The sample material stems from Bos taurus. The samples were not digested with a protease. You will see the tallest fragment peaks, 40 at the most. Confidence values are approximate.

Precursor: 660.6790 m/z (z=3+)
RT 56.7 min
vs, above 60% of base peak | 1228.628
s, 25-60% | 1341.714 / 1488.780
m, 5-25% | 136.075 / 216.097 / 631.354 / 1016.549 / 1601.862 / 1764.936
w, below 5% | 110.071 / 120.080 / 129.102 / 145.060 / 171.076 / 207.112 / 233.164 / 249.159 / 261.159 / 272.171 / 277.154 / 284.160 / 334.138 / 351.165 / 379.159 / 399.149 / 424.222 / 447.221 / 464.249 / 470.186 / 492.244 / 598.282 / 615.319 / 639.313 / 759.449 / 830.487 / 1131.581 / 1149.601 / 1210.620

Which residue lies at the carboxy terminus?
R, that is, arginine.

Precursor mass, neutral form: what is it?
From (m/z − 1.00728) × 3 we get 1979.015 Da.

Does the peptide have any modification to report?
Nope.

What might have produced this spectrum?
SGAYLFLPDGEAKPYVPR (prob. 99%)

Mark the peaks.
imm F 120.080, imm Y 136.075, b2 145.060, b3 216.097, internal-LF-CO 233.164, internal-YL-CO 249.159, internal-LF 261.159, y2 272.171, internal-YL 277.154, a4 351.165, b4 379.159, internal-PDGE 399.149, internal-YLF 424.222, a5 464.249, internal-PDGEA 470.186, b5 492.244, internal-PDGEAK 598.282, y5 631.354, b6 639.313, y6 759.449, y7 830.487, y9 1016.549, y10 1131.581, y11-H2O 1210.620, y11 1228.628, y12 1341.714, y13 1488.780, y14 1601.862, y15 1764.936

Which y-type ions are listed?
y2, y5, y6, y7, y9, y10, y11, y12, y13, y14 and y15.

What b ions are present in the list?
b2, b3, b4, b5 and b6.

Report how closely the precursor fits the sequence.
Theoretical m/z = 660.6790, thus error = 0.0 ppm.